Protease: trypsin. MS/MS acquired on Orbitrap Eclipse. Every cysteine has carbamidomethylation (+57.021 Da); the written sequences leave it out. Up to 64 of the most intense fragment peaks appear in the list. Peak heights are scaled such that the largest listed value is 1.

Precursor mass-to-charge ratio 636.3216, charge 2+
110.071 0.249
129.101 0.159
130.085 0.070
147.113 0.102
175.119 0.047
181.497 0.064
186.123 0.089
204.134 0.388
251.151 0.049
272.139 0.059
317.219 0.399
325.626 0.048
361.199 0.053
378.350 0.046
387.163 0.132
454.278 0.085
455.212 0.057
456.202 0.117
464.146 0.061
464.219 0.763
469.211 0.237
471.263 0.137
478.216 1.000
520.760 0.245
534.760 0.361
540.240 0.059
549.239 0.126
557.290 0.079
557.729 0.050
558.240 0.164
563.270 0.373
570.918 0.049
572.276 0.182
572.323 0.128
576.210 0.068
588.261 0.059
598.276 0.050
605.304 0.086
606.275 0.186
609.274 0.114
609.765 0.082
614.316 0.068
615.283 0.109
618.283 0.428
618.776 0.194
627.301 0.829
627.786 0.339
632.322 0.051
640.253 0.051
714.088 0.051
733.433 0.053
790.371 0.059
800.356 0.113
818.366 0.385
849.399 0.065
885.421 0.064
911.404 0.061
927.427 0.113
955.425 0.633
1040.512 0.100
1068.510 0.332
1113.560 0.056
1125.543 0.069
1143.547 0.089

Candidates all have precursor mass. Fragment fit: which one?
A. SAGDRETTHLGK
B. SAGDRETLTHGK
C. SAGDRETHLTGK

Result: A, SAGDRETTHLGK.

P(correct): 99%
Fragment matches: {"478.216": "b9^2+", "955.425": "b9", "317.219": "y3", "204.134": "y2", "818.366": "b8", "563.270": "b11^2+", "534.760": "b10^2+", "1068.510": "b10", "110.071": "H immonium", "129.101": "y1-18", "471.263": "y8^2+", "927.427": "a9", "800.356": "b8-18", "147.113": "y1", "1040.512": "a10", "186.123": "y2-18", "454.278": "y4", "557.290": "y10^2+", "130.085": "y1-17", "790.371": "a8", "1113.560": "y10", "251.151": "int(HL)"}